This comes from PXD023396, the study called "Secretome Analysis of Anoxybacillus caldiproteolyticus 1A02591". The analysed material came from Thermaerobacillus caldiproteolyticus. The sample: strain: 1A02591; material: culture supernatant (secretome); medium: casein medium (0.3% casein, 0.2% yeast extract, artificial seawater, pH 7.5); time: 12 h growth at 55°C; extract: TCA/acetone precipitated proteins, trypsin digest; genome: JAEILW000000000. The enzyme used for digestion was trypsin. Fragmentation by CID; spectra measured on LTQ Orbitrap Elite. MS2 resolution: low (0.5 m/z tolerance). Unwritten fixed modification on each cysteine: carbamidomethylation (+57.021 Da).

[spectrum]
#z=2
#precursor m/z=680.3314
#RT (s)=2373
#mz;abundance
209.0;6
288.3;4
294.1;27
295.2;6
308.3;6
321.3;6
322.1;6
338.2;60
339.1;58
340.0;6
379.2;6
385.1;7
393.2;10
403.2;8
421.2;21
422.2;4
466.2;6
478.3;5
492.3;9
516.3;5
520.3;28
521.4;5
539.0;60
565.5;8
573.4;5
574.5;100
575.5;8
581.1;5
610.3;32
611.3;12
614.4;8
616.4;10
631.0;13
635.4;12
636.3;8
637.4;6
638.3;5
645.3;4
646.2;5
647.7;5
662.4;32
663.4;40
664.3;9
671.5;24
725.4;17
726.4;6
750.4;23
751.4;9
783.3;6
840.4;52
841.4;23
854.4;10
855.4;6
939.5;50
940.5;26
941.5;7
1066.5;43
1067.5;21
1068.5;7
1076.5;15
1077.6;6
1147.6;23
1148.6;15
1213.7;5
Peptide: VIAHVDDGSGDFK, probability 0.99
Calculated monoisotopic mass: 1358.6466 Da | Bond coverage: 10 of 12 | Source protein: Penicillin-binding protein 1A (HNR31_001846, A0A7V9Z6S8) | Residues: 638-650 | Measured neutral mass: 1358.648 Da | Stretches of unproven order: G8-S9, G10-D11
Fragment matches: 294.1 -> y2+ | 466.2 -> y4+ | 610.3 -> y6+ | 725.4 -> y7+ | 840.4 -> y8+ | 939.5 -> y9+ | 1076.5 -> y10+ | 539.0 -> y10++ | 1147.6 -> y11+ | 574.5 -> y11++ | 631.0 -> y12++ | 421.2 -> b4+ | 520.3 -> b5+ | 635.4 -> b6+ | 750.4 -> b7+ | 1066.5 -> b11+ | 1213.7 -> b12+ | 565.5 -> y11-H2O++ | 403.2 -> b4-H2O+ | 393.2 -> a4+ | 492.3 -> a5+ | 671.5 -> precursor-H2O++ | 422.2 -> b4+ M+1 | 521.4 -> b5+ M+1 | 611.3 -> y6+ M+1 | 726.4 -> y7+ M+1 | 751.4 -> b7+ M+1 | 841.4 -> y8+ M+1 | 940.5 -> y9+ M+1 | 1067.5 -> b11+ M+1 | 1077.6 -> y10+ M+1 | 1148.6 -> y11+ M+1